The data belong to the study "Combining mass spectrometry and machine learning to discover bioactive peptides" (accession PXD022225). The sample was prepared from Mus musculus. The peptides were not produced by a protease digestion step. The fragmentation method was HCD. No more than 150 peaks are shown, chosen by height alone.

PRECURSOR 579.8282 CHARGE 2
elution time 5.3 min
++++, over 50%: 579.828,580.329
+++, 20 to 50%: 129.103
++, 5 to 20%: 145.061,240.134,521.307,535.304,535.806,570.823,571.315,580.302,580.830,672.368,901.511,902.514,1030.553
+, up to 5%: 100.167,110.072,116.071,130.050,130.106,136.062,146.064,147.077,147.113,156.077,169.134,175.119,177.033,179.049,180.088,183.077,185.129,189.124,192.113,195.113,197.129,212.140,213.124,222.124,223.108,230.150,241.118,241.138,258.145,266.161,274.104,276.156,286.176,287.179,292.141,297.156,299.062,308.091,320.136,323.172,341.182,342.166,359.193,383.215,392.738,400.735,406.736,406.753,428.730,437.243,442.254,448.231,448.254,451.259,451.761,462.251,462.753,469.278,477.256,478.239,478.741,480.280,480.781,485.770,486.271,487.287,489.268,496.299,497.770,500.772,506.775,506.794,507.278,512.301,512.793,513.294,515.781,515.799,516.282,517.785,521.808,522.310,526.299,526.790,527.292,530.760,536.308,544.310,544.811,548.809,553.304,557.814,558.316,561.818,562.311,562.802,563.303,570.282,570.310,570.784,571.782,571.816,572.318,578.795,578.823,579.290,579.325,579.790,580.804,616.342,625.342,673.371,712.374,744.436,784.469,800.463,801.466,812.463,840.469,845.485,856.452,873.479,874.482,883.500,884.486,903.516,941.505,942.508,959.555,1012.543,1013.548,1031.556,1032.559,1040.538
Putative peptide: KETKTREPVA (99%)
Intensity explained: 70%
Organism: Mus musculus
Precursor neutral mass: 1157.642 Da
Stretches of unproven order: none
Annotation: 169.134 -> int. PV-CO, 189.124 -> y2, 197.129 -> int. PV, 230.150 -> a2, 240.134 -> b2-H2O, 241.118 -> b2-NH3, 241.138 -> b2-H2O iso1, 258.145 -> b2, 286.176 -> y3, 287.179 -> y3 iso1, 341.182 -> b3-H2O, 342.166 -> b3-NH3, 359.193 -> b3, 400.735 -> y7²⁺, 428.730 -> b7-NH3²⁺, 437.243 -> b7²⁺, 442.254 -> y8-H2O²⁺, 451.259 -> y8²⁺, 451.761 -> y8²⁺ iso1, 469.278 -> b4-H2O, 477.256 -> b8-NH3²⁺, 485.770 -> b8²⁺, 486.271 -> b8²⁺ iso1, 487.287 -> b4, 506.775 -> y9-H2O²⁺, 507.278 -> y9-H2O²⁺ iso1, 515.781 -> y9²⁺, 516.282 -> y9²⁺ iso1, 526.299 -> b9-H2O²⁺, 526.790 -> b9-NH3²⁺, 527.292 -> b9-NH3²⁺ iso1, 535.304 -> b9²⁺, 535.806 -> b9²⁺ iso1, 536.308 -> b9²⁺ iso2, 570.823 -> parent-H2O²⁺, 571.315 -> y5, 572.318 -> y5 iso1, 579.828 -> parent²⁺, 580.329 -> parent²⁺ iso1, 580.830 -> parent²⁺ iso2, 672.368 -> y6, 673.371 -> y6 iso1, 744.436 -> b6, 800.463 -> y7, 801.466 -> y7 iso1, 845.485 -> a7, 856.452 -> b7-NH3, 873.479 -> b7, 874.482 -> b7 iso1, 883.500 -> y8-H2O, 884.486 -> y8-NH3, 901.511 -> y8, 902.514 -> y8 iso1, 903.516 -> y8 iso2, 1012.543 -> y9-H2O, 1013.548 -> y9-H2O iso1, 1030.553 -> y9, 1031.556 -> y9 iso1, 1032.559 -> y9 iso2